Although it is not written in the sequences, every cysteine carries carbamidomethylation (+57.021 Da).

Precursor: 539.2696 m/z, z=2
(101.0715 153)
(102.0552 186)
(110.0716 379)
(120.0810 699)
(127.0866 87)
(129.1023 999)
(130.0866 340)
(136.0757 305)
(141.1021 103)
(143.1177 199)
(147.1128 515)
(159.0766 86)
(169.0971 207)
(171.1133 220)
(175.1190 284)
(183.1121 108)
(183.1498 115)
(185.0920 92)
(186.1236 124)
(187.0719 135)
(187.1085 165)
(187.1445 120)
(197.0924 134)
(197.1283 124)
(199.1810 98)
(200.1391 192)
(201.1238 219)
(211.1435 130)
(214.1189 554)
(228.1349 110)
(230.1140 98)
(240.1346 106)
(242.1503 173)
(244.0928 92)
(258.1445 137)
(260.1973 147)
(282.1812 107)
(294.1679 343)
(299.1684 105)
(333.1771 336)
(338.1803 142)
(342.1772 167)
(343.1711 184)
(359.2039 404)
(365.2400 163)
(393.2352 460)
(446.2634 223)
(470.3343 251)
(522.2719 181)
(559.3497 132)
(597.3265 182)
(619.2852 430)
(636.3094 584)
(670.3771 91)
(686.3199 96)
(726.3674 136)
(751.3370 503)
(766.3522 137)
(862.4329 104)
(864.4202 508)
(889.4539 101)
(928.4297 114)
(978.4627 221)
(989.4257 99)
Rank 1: VNLDNYPSR [99%]
Calculated monoisotopic mass: 1076.5251 Da | Error: -0.4 ppm | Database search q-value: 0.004 | From protein: Choline kinase alpha (DPMN_011444, A0A9D4N655) | Position in protein: 264-272
Fragment matches: 636.3094: y5, 214.1189: b2, 864.4202: y7, 751.3370: y6, 619.2852: y5-NH3, 359.2039: y3, 136.0757: imm(Y), 175.1190: y1, 978.4627: y8, 522.2719: y4, 342.1772: y3-NH3, 197.0924: b2-NH3, 186.1236: a2
Probable second peptide in the scan: RHVFGESDQLIGEK [z=3] - 147.1128: y1, 294.1679: b2, 333.1771: y3, 393.2352: b3, 446.2634: y4, 597.3265: b5, 726.3674: b6, 928.4297: b8

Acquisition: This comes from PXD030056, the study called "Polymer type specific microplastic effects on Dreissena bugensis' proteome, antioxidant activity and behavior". The sample was taken from Dreissena rostriformis bugensis. The sample: material: digestive gland. The peptides result from digestion with trypsin. The instrument in this experiment was Q Exactive HF-X.